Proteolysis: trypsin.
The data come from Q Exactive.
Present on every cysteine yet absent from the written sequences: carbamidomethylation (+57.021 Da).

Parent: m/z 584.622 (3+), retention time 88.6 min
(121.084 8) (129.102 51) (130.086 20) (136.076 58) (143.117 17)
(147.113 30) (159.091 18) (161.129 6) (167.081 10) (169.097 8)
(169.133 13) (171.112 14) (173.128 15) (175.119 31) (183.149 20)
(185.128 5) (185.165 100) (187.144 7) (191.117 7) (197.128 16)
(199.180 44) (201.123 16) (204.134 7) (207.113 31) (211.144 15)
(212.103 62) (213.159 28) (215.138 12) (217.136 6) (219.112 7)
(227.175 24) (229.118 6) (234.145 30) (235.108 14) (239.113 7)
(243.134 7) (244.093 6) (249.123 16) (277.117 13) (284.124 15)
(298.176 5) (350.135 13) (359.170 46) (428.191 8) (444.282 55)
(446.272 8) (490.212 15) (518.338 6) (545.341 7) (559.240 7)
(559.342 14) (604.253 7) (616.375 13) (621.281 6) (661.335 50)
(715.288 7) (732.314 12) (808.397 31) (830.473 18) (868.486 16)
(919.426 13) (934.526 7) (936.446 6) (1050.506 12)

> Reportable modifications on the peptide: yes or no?
No, there is none to report.

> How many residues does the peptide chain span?
Residue count: 15.

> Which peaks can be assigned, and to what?
147.113: y1 +K, 234.145: y2 +S, 444.282: y4 +PL, 661.335: y6 +GC, 808.397: y7 +F, 936.446: y8 +Q, 1050.506: y9 +N, 213.159: b2 +VI, 129.102: y1-H2O, 130.086: y1-NH3, 919.426: y8-NH3, 185.165: a2, 298.176: int PLS, 359.170: int PNF, 490.212: int PNFM, 604.253: int PNFMN, 732.314: int PNFMNQ

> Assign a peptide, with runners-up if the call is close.
1) VIPNFMNQFGCPLSK | probable, 90%

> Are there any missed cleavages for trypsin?
No, none.

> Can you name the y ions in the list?
y1, y2, y4, y6, y7, y8 and y9.